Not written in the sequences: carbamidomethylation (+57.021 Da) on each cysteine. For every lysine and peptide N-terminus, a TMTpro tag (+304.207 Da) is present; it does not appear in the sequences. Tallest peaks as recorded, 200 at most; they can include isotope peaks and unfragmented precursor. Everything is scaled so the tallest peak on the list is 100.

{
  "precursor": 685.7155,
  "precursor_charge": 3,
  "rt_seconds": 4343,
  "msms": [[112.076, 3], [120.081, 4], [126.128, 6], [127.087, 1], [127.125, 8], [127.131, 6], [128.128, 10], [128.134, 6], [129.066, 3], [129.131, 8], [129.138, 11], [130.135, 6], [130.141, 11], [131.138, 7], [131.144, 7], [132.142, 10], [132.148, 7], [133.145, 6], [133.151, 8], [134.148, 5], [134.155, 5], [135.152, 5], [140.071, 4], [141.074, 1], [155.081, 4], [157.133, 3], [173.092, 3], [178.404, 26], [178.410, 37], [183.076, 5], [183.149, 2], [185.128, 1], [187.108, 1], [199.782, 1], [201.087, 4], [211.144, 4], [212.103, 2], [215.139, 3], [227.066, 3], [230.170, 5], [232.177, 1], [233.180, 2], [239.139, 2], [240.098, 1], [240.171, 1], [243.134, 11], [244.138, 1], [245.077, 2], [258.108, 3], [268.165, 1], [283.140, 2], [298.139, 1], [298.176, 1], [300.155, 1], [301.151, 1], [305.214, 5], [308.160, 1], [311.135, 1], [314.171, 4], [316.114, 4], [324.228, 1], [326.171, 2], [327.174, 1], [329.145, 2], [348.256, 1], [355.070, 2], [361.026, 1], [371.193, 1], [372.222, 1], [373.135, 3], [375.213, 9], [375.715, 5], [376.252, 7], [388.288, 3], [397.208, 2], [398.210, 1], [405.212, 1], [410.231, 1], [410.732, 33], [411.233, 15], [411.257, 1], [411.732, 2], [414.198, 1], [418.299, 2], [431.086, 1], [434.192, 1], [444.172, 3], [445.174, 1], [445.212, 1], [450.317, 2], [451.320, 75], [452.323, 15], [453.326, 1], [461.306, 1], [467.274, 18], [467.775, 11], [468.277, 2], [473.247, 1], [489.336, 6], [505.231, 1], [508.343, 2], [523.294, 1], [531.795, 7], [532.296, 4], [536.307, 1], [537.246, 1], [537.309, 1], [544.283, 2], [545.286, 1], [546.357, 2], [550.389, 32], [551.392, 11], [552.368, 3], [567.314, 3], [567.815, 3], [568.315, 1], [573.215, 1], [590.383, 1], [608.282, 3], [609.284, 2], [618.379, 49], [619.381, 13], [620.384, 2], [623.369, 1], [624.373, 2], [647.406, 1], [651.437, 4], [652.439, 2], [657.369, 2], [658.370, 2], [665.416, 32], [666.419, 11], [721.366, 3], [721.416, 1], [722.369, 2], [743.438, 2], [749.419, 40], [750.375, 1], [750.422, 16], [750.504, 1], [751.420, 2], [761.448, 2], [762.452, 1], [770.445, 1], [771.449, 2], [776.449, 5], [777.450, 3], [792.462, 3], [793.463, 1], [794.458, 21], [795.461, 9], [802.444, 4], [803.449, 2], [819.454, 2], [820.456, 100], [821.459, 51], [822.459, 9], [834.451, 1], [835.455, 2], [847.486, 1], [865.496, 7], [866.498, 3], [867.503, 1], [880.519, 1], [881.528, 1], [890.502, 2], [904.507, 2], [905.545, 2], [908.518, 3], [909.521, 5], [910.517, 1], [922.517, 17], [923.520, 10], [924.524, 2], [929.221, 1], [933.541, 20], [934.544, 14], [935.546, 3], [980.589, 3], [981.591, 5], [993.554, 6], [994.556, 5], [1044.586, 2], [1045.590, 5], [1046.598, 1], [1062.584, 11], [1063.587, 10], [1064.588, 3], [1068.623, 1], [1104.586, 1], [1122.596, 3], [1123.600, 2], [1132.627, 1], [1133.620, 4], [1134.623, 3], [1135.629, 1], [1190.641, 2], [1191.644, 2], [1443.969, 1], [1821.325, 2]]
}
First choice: ALEMAIEAGAEDVK
Est. probability: 0.99
Other candidates: none
Modifications: only the fixed ones
Chemical formula: C77[13C]14H153N17[15N]4O29S
Calculated monoisotopic mass: 2054.1215 Da
Source protein: Translational activator of cytochrome c oxidase 1 (TACO1, Q9BSH4)
Residues: 206-219
Organism: Homo sapiens
Neutral mass: 2054.125 Da
Assignments: 126.128 [tag reporter]; 127.125 [tag reporter]; 127.131 [tag reporter]; 128.128 [tag reporter]; 128.134 [tag reporter]; 129.066 [int. AG]; 129.131 [tag reporter]; 129.138 [tag reporter]; 130.135 [tag reporter]; 130.141 [tag reporter]; 131.138 [tag reporter]; 131.144 [tag reporter]; 132.142 [tag reporter]; 132.148 [tag reporter]; 133.145 [tag reporter]; 133.151 [tag reporter]; 134.148 [tag reporter]; 134.155 [tag reporter]; 135.152 [tag reporter]; 157.133 [int. AI-CO]; 173.092 [int. EA-CO]; 183.076 [int. EA-H2O]; 185.128 [int. AI]; 201.087 [int. EA]; 215.139 [int. LE-CO]; 227.066 [int. ED-H2O]; 240.098 [int. EAG-H2O]; 243.134 [int. LE]; 244.138 [int. LE 13C]; 245.077 [int. ED]; 258.108 [int. EAG]; 305.214 [tag ion]; 314.171 [int. AIE]; 316.114 [int. AED]; 329.145 [int. EAGA]; 348.256 [a1]; 371.193 [int. IEAG]; 373.135 [int. GAED]; 376.252 [b1]; 445.212 [int. LEMA]; 451.320 [y1]; 452.323 [y1 13C]; 453.326 [y1 13C2]; 489.336 [b2]; 550.389 [y2]; 551.392 [y2 13C]; 590.383 [a3]; 618.379 [b3]; 619.381 [b3 13C]; 620.384 [b3 13C2]; 647.406 [y3-H2O]; 665.416 [y3]; 666.419 [y3 13C]; 749.419 [b4]; 750.422 [b4 13C]; 751.420 [b4 13C2]; 776.449 [y4-H2O]; 777.450 [y4-H2O 13C]; 792.462 [a5]; 793.463 [a5 13C]; 794.458 [y4]; 795.461 [y4 13C]; 802.444 [b5-H2O]; 803.449 [b5-H2O 13C]; 820.456 [b5]; 821.459 [b5 13C]; 822.459 [b5 13C2]; 847.486 [y5-H2O]; 865.496 [y5]; 866.498 [y5 13C]; 867.503 [y5 13C2]; 904.507 [y6-H2O]; 905.545 [a6]; 922.517 [y6]; 923.520 [y6 13C]; 924.524 [y6 13C2]; 933.541 [b6]; 934.544 [b6 13C]; 935.546 [b6 13C2]; 993.554 [y7]; 994.556 [y7 13C]; 1062.584 [b7]; 1063.587 [b7 13C]; 1064.588 [b7 13C2]; 1104.586 [y8-H2O]; 1122.596 [y8]; 1123.600 [y8 13C]; 1133.620 [b8]; 1134.623 [b8 13C]; 1135.629 [b8 13C2]; 1190.641 [b9]; 1191.644 [b9 13C]

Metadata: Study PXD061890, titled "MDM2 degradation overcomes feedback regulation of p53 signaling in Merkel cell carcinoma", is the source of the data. Derived from Homo sapiens. The protease here was trypsin. The mass spectrometer used was Orbitrap Fusion Lumos, with HCD as the fragmentation method.